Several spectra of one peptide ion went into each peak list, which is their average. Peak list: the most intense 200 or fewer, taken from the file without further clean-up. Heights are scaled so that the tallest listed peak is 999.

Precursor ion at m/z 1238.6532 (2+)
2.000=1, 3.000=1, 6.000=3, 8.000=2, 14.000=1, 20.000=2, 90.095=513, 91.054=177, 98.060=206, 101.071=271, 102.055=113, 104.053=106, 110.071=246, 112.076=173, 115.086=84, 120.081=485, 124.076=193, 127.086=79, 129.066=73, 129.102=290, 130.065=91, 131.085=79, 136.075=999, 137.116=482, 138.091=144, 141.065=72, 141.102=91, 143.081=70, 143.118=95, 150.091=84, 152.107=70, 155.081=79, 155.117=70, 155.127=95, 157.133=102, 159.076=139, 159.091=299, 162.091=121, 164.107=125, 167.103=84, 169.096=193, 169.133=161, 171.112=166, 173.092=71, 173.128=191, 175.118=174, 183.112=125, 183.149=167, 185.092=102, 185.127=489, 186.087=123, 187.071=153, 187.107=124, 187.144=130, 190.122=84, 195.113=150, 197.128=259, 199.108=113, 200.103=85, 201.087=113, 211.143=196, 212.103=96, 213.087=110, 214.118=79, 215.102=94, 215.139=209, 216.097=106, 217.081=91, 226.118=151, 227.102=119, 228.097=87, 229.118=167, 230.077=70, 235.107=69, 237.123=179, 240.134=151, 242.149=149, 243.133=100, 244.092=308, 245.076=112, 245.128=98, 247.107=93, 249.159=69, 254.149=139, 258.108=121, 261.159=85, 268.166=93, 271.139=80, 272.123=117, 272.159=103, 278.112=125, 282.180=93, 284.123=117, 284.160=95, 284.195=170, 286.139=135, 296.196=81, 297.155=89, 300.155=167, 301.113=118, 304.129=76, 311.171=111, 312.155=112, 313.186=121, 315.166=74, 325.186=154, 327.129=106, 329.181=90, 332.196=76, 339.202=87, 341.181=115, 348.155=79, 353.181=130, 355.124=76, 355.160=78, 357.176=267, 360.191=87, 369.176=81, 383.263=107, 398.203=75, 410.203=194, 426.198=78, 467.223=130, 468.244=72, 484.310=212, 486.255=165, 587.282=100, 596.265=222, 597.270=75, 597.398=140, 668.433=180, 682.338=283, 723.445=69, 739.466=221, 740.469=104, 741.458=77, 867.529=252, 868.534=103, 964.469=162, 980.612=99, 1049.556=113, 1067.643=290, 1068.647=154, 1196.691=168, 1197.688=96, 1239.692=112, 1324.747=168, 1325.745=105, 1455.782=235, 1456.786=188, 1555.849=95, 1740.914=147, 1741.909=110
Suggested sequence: LTYTGSLGEVMQESIQAALTVVR(+10)
Probability correct: 0.99
Modified residues: a heavy SILAC label on R23
Molecular formula: C101[13C]6H180N24[15N]4O36S
Bond coverage: 15 of 22
Taxon: Escherichia coli
Residues the ladder does not order: L1-T2, Y3-L7, G8-V10
Assigned peaks: 101.071 [Q immonium] | 102.055 [E immonium] | 104.053 [M immonium] | 136.075 [Y immonium] | 185.127 [y1] | 187.144 [a2] | 197.128 [b2-H2O] | 215.139 [b2] | 271.139 [internal-QAA] | 284.195 [y2] | 286.139 [internal-GEV] | 300.155 [internal-LGE] | 311.171 [internal-SIQ-H2O] | 313.186 [internal-IQA] | 315.166 [internal-GSLG] | 329.181 [internal-SIQ] | 360.191 [b3-H2O] | 383.263 [y3] | 484.310 [y4] | 597.398 [y5] | 668.433 [y6] | 739.466 [y7] | 740.469 [y7 13C] | 867.529 [y8] | 868.534 [y8 13C] | 980.612 [y9] | 1067.643 [y10] | 1068.647 [y10 13C] | 1196.691 [y11] | 1197.688 [y11 13C] | 1324.747 [y12] | 1325.745 [y12 13C] | 1455.782 [y13] | 1456.786 [y13 13C] | 1740.914 [y16] | 1741.909 [y16 13C]

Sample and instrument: Source organism: Escherichia coli. Fragmentation | HCD.